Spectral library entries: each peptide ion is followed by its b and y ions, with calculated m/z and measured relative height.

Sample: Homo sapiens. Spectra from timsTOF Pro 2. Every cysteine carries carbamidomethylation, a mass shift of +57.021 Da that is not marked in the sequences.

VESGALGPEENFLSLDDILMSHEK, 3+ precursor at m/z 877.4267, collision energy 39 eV
229.118	66.2% (b2),
316.147	100.0% (y5++),
316.150	56.7% (b3),
373.172	78.8% (b4),
413.214	48.0% (y3),
444.209	48.0% (b5),
500.246	29.9% (y4),
544.258	38.6% (y9++),
557.293	62.2% (b6),
614.314	66.2% (b7),
631.287	29.1% (y5),
644.316	87.4% (y11++),
700.858	82.7% (y12++),
744.371	37.8% (y6),
840.410	51.2% (b9),
895.935	44.1% (y15++),
972.482	37.8% (y8),
1008.983	70.8% (y17++),
1037.494	96.8% (y18++),
1083.495	43.3% (b11),
1087.509	7.9% (y9),
1094.036	70.1% (y19++),
1129.554	45.7% (y20++),
1200.593	18.9% (y10),
1201.581	46.5% (y22++),
1230.564	31.5% (b12),
1266.102	73.2% (y23++),
1287.625	40.2% (y11)

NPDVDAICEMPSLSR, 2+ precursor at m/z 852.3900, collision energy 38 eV
327.130	41.1% (b3),
426.198	91.9% (b4),
541.225	25.0% (b5),
559.320	29.8% (y5),
612.262	14.5% (b6),
690.360	70.9% (y6),
725.346	42.7% (b7),
819.403	8.9% (y7),
979.434	100.0% (y8),
1014.420	20.2% (b9),
1092.518	51.6% (y9),
1145.460	47.6% (b10),
1377.650	44.4% (y12)

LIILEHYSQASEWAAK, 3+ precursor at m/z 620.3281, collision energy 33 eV
227.175	28.4% (b2),
453.344	30.3% (b4),
475.266	43.2% (y4),
485.274	60.6% (b8++),
570.770	45.2% (y10++),
639.299	100.0% (y11++),
691.341	28.4% (y6),
703.820	32.9% (y12++),
760.362	32.3% (y13++),
762.378	45.8% (y7),
816.904	71.6% (y14++),
873.446	28.4% (y15++),
890.437	32.9% (y8),
969.540	21.3% (b8),
977.469	17.4% (y9),
1140.532	51.6% (y10),
1519.718	14.8% (y13)

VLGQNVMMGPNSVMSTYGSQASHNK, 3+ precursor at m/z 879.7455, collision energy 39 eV
213.160	80.2% (b2),
485.247	100.0% (y4),
556.284	70.4% (y5),
611.351	70.4% (b6),
684.342	60.5% (y6),
742.392	28.4% (b7),
828.396	40.7% (y8),
854.391	83.9% (y16++),
873.432	93.8% (b8),
882.902	33.3% (y17++),
948.422	87.6% (y18++),
991.459	66.7% (y9),
1013.943	82.7% (y19++),
1063.477	75.3% (y20++),
1120.498	28.4% (y21++),
1179.539	53.1% (y11),
1213.038	51.9% (y23++),
1228.581	45.7% (b12),
1310.579	65.4% (y12),
1496.680	65.4% (y14)